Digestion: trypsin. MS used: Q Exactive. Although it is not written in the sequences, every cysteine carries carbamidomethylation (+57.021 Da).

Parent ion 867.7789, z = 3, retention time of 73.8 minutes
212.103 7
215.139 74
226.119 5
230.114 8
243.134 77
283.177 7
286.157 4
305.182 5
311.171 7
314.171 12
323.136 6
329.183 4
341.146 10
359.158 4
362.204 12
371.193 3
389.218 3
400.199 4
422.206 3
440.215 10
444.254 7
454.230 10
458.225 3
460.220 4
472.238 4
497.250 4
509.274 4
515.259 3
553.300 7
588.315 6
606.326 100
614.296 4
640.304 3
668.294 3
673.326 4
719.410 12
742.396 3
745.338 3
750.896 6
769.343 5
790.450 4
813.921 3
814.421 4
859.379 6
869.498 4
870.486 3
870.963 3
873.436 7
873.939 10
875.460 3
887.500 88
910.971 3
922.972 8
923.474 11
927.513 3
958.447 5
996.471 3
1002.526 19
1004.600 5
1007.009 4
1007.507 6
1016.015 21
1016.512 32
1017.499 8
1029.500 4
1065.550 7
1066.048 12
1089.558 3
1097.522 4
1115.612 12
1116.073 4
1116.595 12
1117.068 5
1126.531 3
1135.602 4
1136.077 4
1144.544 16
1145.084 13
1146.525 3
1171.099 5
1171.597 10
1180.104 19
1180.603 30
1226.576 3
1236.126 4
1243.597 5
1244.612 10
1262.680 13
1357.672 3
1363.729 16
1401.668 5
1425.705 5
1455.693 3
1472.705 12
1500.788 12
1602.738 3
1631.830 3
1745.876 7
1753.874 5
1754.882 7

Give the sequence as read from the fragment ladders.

Precursor m/z 867.7789 at 3+ works out to 2600.315 Da neutral mass.

y series read C-terminus first; origin at water plus a proton (19.018):
y ion 305.182: +286.164 = residues not identified by this step
y ion 362.204: +57.022 = G
y ion 509.274: +147.070 = F
y ion 606.326: +97.052 = P
y ion 719.410: +113.084 = L/I
y ion 790.450: +71.040 = A
y ion 887.500: +97.050 = P
y ion 1002.526: +115.026 = D
y ion 1115.612: +113.086 = L/I
y ion 1262.680: +147.068 = F
y ion 1363.729: +101.049 = T
y ion 1500.788: +137.059 = H
y ion 1631.830: +131.042 = M
y ion 1745.876: +114.046 = N
Step from the final y ion to the whole peptide (MH+): 855.45 = residues not identified by this step

b ions read from the N-terminal end; the starting point is a proton (1.007):
b2 243.134: +242.127 = possibly E + L/I, or K + N
b3 314.171: +71.037 = A
b4 371.193: +57.022 = G
b5 472.238: +101.045 = T

Across the two ladders, b 472.238 to the complement of y 1745.876: 384.22 = residues not identified by this step

From these steps alone: <gap 242.127>AGT<gap 384.22>NMHTFLDPALPFG<gap 286.164>. L = Leu or Ile.

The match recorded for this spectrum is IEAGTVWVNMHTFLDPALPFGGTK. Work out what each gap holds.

242.127 Da is IE, whose residues add up to 242.127.
384.22 Da is VWV, whose residues add up to 384.216.
286.164 Da is GTK, whose residues add up to 286.164.
Total: 2600.310 Da calculated, 2600.315 Da from the precursor.

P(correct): 99%
Ions assigned: 212.10 [AGT-18 internal], 215.14 [a2], 230.11 [AGT internal], 243.13 [b2], 286.16 [VW internal], 305.18 [y3], 314.17 [b3], 329.18 [AGTV internal], 359.16 [EAGT internal], 362.20 [y4], 371.19 [b4], 400.20 [WVN internal], 444.25 [y9(2+)], 454.23 [b5-18], 460.22 [PFGGT internal], 472.24 [b5], 509.27 [y5], 553.30 [b6-18], 588.32 [y6-18], 606.33 [y6], 719.41 [y7], 750.90 [y14(2+)], 790.45 [y8], 873.44 [y16(2+)], 873.94 [y16(2+) iso1], 887.50 [y9], 922.97 [y17(2+)], 923.47 [y17(2+) iso1], 1002.53 [y10], 1007.01 [y18-18(2+)], 1007.51 [y18-17(2+)], 1016.02 [y18(2+)], 1016.51 [y18(2+) iso1], 1065.55 [y19(2+)], 1066.05 [y19(2+) iso1], 1115.61 [y11], 1116.07 [y20(2+)], 1136.08 [y21-17(2+)], 1171.10 [y22-18(2+)], 1171.60 [y22-17(2+)], 1180.10 [y22(2+)], 1180.60 [y22(2+) iso1], 1244.61 [y23(2+)], 1262.68 [y12], 1363.73 [y13], 1500.79 [y14], 1631.83 [y15], 1745.88 [y16]